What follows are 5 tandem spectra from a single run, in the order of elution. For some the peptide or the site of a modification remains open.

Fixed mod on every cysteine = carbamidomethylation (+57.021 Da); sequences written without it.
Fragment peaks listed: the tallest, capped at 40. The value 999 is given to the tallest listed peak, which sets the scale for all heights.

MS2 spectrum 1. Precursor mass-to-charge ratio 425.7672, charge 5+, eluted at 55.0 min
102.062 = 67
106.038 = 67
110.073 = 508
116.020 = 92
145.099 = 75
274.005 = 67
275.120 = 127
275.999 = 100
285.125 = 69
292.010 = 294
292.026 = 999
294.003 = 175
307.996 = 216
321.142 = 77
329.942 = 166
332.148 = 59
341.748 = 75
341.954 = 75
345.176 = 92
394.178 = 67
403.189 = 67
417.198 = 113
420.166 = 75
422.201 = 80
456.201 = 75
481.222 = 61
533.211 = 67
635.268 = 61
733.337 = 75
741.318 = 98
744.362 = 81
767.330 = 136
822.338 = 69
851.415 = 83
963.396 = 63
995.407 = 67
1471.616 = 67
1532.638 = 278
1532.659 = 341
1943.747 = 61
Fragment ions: none
Top hit: none found

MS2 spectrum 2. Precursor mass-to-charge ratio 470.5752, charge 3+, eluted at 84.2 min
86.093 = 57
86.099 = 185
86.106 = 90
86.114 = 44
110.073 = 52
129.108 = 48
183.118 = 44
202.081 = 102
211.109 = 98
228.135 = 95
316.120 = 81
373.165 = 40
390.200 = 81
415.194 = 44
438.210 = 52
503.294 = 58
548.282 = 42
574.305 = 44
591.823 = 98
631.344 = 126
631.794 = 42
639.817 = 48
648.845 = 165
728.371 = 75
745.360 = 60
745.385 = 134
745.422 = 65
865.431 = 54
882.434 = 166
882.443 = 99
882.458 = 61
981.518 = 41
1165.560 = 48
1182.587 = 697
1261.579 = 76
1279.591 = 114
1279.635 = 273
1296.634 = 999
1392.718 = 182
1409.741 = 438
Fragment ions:
y3 +NEK	390.200
y6 +GAI	631.344
y7 +N	745.385
y8 +H	882.443
y9 +V	981.518
y10 2+ +N	548.282
y11 +S	1182.587
y12 +N	1296.634
b2 +IN	228.135
y11-NH3	1165.560
y12-H2O 2+	639.817
b2-NH3	211.109
internal NSNV	415.194
internal SNVH	438.210
immonium H	110.073
Top hit: INSNVHNGAINEK 99%
Mods: none
Order taken from the database: G8-I10, N11-K13

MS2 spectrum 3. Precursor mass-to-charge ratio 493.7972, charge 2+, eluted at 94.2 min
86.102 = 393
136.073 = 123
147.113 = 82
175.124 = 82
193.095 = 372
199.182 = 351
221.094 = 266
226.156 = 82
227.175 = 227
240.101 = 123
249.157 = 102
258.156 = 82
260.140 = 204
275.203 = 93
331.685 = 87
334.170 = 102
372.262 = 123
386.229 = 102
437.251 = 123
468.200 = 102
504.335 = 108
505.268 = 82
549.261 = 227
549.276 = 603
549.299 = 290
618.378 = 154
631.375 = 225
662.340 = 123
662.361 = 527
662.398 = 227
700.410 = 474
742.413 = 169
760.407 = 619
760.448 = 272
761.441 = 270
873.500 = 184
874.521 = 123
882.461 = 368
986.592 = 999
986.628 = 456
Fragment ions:
y1 +K	147.113
y2 +K	275.203
y5 +QEV	631.375
y6 +E	760.407
y7 +L	873.500
y7 2+	437.251
b2 +LL	227.175
y6-H2O	742.413
a2	199.182
Top hit: LLEQEVKK 75%

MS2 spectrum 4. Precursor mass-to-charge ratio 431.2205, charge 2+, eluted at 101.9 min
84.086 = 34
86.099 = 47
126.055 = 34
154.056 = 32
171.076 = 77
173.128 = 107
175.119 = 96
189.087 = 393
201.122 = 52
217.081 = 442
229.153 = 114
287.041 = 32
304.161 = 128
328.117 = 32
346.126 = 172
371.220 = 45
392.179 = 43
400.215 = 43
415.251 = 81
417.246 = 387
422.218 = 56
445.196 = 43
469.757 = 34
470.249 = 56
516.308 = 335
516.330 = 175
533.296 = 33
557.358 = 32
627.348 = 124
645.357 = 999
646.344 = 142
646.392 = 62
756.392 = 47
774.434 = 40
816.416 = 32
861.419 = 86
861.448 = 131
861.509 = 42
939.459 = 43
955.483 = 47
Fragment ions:
y1 +R	175.119
y2 +E	304.161
y3 +L	417.246
y4 +V	516.308
y5 +E	645.357
b2 +SE	217.081
b3 +E	346.126
b4 +V	445.196
y3-NH3	400.215
y5-H2O	627.348
y6-H2O	756.392
b3-H2O	328.117
a2	189.087
prec-H2O 2+	422.218
Top hit: SEEVLER 85%
Mods: none
Order taken from the database: S1-E2

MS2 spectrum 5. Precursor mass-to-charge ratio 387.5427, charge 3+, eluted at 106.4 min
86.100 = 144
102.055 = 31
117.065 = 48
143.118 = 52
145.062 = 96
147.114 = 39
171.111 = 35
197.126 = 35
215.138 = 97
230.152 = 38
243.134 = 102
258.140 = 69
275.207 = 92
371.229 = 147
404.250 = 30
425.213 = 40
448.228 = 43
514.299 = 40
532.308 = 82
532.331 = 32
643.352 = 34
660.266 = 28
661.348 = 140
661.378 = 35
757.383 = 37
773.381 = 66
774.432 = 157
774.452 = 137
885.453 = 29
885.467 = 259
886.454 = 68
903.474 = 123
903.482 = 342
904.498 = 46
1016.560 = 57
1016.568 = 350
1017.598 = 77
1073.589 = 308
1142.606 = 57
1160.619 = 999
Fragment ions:
y1 +K	147.114
y2 +K	275.207
y3 +E	404.250
y5 +QE	661.348
b3 +KLE	371.229
b6 +EQE	757.383
y4-H2O 2+	258.140
y5-H2O	643.352
y6-NH3	773.381
prec	1160.619
immonium E	102.055
Top hit: KLEEQEEKK 60%

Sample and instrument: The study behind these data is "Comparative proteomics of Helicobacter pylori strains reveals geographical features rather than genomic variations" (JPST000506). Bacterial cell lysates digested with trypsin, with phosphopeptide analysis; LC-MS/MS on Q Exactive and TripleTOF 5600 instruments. The sample: organism: Helicobacter pylori. The enzyme used for digestion was trypsin.